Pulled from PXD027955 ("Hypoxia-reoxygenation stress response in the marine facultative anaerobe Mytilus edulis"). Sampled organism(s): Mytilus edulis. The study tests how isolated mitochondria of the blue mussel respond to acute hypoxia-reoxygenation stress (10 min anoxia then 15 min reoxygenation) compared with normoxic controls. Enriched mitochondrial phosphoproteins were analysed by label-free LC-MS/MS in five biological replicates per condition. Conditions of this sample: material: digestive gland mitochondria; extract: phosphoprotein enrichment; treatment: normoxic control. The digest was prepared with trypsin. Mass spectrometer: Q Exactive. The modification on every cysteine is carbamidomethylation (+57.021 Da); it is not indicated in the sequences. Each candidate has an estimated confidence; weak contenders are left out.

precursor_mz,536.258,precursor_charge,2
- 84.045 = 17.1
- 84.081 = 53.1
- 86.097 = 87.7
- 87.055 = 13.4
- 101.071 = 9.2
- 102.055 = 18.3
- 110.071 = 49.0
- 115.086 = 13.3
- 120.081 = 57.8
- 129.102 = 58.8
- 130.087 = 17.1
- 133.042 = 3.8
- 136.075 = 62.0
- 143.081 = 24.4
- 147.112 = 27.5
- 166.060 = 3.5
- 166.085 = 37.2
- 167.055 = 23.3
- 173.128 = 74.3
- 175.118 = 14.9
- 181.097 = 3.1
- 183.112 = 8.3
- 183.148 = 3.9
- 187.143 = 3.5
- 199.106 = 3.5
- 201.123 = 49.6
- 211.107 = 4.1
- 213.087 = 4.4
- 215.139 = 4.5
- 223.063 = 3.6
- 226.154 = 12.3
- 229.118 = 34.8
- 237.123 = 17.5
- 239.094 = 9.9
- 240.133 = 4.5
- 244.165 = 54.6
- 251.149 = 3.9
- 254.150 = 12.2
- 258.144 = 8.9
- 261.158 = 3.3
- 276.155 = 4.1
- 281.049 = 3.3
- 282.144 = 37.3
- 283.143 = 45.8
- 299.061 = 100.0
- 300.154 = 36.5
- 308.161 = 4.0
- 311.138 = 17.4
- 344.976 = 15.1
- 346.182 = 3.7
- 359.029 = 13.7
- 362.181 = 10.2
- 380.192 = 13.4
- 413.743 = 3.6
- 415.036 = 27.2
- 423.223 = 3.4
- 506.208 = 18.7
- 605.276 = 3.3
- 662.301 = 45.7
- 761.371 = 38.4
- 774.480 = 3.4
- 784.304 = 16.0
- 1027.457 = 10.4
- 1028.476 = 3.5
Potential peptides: {"YFVGVCGGGR": "99%"}
Molecular formula: C47H70N14O13S | Calculated monoisotopic mass: 1070.4967 Da | Matched intensity: 22%
Annotated peaks: 175.118: y_1 | 346.182: y_4 | 506.208: y_5 | 605.276: y_6 | 662.301: y_7 | 761.371: y_8 | 311.138: b_2 | 283.143: a_2 | 120.081: Imm-F | 133.042: Imm-C(cam) | 136.075: Imm-Y